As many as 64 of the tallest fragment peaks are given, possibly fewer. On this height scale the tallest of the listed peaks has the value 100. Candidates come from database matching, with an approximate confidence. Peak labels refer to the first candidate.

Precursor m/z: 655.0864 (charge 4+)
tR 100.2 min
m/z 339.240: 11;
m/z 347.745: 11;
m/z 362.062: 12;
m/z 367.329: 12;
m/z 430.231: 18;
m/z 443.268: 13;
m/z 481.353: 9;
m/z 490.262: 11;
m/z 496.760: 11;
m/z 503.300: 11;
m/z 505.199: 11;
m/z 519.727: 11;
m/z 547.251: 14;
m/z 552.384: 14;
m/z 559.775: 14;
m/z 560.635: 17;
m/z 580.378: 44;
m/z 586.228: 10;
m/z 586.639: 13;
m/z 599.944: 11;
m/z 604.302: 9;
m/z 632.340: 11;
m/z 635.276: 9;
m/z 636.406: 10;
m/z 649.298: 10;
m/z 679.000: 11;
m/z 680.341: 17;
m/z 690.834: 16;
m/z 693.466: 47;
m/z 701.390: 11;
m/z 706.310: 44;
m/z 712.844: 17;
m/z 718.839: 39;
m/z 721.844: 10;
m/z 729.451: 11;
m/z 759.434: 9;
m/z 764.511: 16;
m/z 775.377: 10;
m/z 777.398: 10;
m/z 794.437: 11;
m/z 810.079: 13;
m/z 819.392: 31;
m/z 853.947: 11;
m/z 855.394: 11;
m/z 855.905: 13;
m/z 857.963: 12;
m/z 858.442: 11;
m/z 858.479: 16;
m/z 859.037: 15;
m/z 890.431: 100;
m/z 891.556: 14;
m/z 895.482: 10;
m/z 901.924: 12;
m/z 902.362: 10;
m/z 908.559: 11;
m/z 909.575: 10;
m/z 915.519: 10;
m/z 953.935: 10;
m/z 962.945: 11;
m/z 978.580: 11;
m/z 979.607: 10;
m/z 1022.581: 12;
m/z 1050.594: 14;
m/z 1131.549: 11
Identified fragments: 635.276 y_4 | 706.310 y_5 | 819.392 y_6 | 890.431 y_7 | 559.775 y_9²⁺ | 718.839 y_13²⁺ | 775.377 y_14²⁺ | 855.394 y_15²⁺ | 962.945 y_18²⁺ | 339.240 b_3 | 580.378 b_6 | 693.466 b_7 | 764.511 b_8 | 908.559 b_10 | 953.935 y_18-H2O²⁺ | 1131.549 y_22-NH3²⁺ | 1050.594 b_11-H2O | 552.384 a_6
Hits:
#1 KPIVAAIAGSC(+57.02)LGGGFEVALAC(+57.02)HYR, 0.99
Formula: C116H185N33O32S2
Theoretical neutral mass: 2616.3305 Da
Precursor mass error: -5.3 ppm
Share of listed intensity explained: 45%
Cleavages seen: 12 of 24
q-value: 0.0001
Measured neutral mass: 2616.316 Da
Residues whose order the peaks leave open: K1-I3, V4-A6, G9-S10, G13-F16, E17-V18, C22-R25

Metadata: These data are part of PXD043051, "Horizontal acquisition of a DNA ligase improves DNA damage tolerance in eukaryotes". This sample is of Adineta vaga origin. Enzyme used for proteolysis: trypsin. Mass spectrometer: timsTOF Pro.